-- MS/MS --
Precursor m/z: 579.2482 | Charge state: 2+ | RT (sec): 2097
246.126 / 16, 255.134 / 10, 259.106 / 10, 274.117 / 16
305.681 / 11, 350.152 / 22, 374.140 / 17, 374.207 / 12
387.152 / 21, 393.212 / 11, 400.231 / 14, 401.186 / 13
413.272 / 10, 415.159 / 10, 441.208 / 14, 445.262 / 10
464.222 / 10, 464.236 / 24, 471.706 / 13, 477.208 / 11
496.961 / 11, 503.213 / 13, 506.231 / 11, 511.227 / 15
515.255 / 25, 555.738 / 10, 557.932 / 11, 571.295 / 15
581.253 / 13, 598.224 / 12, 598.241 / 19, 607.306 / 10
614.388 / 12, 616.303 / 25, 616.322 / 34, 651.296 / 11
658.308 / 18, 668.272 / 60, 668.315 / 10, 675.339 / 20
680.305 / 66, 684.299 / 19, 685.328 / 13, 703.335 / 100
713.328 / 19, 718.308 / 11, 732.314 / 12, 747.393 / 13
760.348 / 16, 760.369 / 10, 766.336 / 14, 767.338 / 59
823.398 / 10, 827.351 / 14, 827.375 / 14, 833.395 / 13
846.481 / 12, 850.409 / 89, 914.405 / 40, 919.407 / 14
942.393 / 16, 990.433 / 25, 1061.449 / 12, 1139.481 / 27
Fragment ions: y4 at 464.222 | y6 +TD at 680.305 | y7 +S at 767.338 | y8 +F at 914.405 | y4-CH4SO at 400.231 | y5-CH4SO at 515.255 | y6-CH4SO at 616.303 | y7-CH4SO at 703.335 | y8-CH4SO at 850.409 | b3-NH3 at 374.140
Top hit: NEFSTDAM(ox)AR
Reliability: 90%
PTMs: oxidation on M8
Chemical formula: C46H72N14O19S
Calculated mass: 1156.4819 Da
Matched intensity: 35%
Backbone bonds with an ion: 4 of 9
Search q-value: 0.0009
Source protein: Alpha-1,3/1,6-mannosyltransferase alg2 (alg2, Q96WW6)
Observed mass: 1156.482 Da
Stretches of unproven order: N1-E2, T5-D6, A7-R10

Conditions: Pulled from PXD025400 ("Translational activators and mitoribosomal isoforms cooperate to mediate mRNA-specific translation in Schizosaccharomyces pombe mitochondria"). This sample is of Schizosaccharomyces pombe 927 origin. The study identifies translational activators (Cbp7, Cbp8) and partners controlling Cytb and Cox1 synthesis in fission yeast mitochondria. cMyc-tagged Cbp7, Mrh5 and Ppr4 were immunoprecipitated from mitochondrial extracts, with an untagged wild type as control, and co-purifying proteins were identified by LC-MS/MS. Enzyme used for proteolysis: trypsin. Spectra from timsTOF Pro.